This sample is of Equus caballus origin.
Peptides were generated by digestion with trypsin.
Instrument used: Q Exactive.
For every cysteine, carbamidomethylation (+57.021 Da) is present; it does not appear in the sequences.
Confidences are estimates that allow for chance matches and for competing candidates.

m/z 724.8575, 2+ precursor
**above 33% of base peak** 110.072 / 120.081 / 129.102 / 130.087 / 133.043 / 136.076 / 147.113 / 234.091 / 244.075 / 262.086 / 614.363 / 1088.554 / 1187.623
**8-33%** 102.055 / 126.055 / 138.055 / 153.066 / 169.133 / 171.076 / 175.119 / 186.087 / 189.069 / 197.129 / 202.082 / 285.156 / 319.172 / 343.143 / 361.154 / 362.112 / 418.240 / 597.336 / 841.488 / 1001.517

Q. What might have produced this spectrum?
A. CTVSCNIPVVSGR (high, 99%)

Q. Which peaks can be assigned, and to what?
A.
m/z 133.043: a1
m/z 169.133: internal PV-CO
m/z 175.119: y1
m/z 197.129: internal PV
m/z 234.091: a2
m/z 244.075: b2-H2O
m/z 262.086: b2
m/z 319.172: y3
m/z 343.143: b3-H2O
m/z 361.154: b3
m/z 362.112: internal SCN
m/z 418.240: y4
m/z 597.336: y6-NH3
m/z 614.363: y6
m/z 841.488: y8
m/z 1001.517: y9
m/z 1088.554: y10
m/z 1187.623: y11

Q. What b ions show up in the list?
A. b2 and b3.

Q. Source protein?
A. Fibrinogen beta chain (FGB, F6PH38), residues 231 to 243.

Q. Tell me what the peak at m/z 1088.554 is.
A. That peak, m/z 1088.554, is y10: the last 10 residues (SCNIPVVSGR), charge 1+.